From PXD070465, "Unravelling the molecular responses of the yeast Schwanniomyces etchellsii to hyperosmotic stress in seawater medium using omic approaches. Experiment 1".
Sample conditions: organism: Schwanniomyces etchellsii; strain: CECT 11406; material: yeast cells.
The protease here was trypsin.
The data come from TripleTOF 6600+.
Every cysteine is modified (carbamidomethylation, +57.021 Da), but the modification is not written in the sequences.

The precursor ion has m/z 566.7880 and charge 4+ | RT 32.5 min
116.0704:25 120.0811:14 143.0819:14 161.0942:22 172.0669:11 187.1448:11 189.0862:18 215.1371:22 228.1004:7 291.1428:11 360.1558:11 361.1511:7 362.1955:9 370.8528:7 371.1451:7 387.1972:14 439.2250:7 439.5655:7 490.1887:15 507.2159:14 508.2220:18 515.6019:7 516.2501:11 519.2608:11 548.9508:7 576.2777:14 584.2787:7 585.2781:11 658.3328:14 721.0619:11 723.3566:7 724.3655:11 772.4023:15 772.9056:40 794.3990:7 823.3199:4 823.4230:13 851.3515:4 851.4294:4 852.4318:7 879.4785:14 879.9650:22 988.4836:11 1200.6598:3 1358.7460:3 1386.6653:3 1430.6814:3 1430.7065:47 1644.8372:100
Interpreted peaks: 519.26: y5 | 576.28: y6 | 851.43: y8 | 988.48: y9 | 1200.66: y11 | 658.33: y12 2+ | 439.23: y12 3+ | 1430.71: y13 | 772.40: y14 2+ | 1644.84: y15 | 548.95: y15 3+ | 879.48: y16 2+ | 189.09: b2 | 360.16: b4 | 507.22: b5 | 228.10: b3-H2O | 490.19: b5-NH3 | 161.09: a2 | 120.08: imm(F)
Candidate peptides:
1. STGNFLTLDDLVHKFGADASR, probability 0.99
PTMs: none | Formula: C99H154N28O33 | Calculated mass: 2263.1233 Da | Precursor error: -0.2 ppm | Cleavages seen: 12 of 20 | Neutral mass: 2263.123 Da